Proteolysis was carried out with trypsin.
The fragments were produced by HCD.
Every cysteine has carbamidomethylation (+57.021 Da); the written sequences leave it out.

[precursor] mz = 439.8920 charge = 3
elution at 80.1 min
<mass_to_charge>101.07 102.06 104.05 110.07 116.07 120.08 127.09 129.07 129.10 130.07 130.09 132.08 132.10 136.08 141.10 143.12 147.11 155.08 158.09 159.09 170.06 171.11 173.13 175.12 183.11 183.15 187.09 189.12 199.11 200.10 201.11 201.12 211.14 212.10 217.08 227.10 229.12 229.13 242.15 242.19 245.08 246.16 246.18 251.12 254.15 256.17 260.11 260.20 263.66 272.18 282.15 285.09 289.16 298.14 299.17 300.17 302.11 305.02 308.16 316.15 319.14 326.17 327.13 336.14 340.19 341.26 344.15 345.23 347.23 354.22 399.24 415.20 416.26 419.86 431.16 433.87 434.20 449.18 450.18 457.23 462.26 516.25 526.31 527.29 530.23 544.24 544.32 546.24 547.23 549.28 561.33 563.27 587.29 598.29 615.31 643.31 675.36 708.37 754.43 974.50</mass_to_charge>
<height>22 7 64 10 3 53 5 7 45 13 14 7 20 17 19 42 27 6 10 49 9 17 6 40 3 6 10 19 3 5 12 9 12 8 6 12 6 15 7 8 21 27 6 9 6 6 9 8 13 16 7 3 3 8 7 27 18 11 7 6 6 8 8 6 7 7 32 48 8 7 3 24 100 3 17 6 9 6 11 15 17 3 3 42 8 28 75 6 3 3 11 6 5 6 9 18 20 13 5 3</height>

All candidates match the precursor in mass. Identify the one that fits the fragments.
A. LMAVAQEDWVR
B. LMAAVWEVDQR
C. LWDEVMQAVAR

Choose C, LWDEVMQAVAR. Ion types: b and y; matched: 1 for A, 1 for B and 10 for C.

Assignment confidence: secure
Interpreted peaks:
- 175.12: y1
- 246.16: y2
- 345.23: y3
- 416.26: y4
- 544.32: y5
- 675.36: y6
- 300.17: b2
- 415.20: b3
- 544.24: b4
- 643.31: b5
- 158.09: y1-NH3
- 229.13: y2-NH3
- 399.24: y4-NH3
- 527.29: y5-NH3
- 272.18: a2
- 516.25: a4
- 615.31: a5
- 143.12: internal AV-CO
- 171.11: internal AV
- 200.10: internal QA
- 201.12: internal EV-CO
- 217.08: internal DE-CO
- 229.12: internal EV
- 242.15: internal AVA
- 245.08: internal DE
- 260.11: internal MQ
- 299.17: internal QAV
- 302.11: internal WD
- 344.15: internal DEV
- 431.16: internal WDE
- 530.23: internal WDEV
- 101.07: immonium Q
- 102.06: immonium E
- 104.05: immonium M
- 159.09: immonium W